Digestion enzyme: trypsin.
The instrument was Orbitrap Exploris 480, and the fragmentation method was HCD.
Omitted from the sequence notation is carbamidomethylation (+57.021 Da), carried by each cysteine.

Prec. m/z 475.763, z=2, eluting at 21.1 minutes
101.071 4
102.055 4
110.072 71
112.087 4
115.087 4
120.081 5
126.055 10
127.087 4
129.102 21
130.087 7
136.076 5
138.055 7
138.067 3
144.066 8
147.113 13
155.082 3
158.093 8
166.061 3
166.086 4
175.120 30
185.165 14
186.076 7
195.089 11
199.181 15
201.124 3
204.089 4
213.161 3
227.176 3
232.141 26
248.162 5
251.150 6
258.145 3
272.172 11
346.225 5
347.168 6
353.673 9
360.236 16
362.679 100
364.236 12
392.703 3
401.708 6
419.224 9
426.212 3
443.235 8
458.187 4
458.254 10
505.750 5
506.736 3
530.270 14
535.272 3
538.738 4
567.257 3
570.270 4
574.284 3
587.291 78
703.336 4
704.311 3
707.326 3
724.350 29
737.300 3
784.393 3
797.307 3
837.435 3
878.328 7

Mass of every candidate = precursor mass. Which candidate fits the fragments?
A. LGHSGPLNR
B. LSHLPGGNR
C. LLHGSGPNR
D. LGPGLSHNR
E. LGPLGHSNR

It's C: LLHGSGPNR. Matched b and y ions per candidate: 3 for A, 4 for B, 10 for C, 3 for D and 4 for E.

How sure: 99%
Ions assigned: imm H (110.072), imm R-17 (112.087), int(GP-28) (127.087), int(GP) (155.082), y1-17 (158.093), y1 (175.120), int(HG) (195.089), a2 (199.181), b2 (227.176), int(LH) (251.150), b3-18 (346.225), y7-18(2+) (353.673), y7(2+) (362.679), b3 (364.236), y8(2+) (419.224), y4-17 (426.212), y4 (443.235), y5 (530.270), y6-17 (570.270), y6 (587.291), y7-17 (707.326), y7 (724.350), y8 (837.435)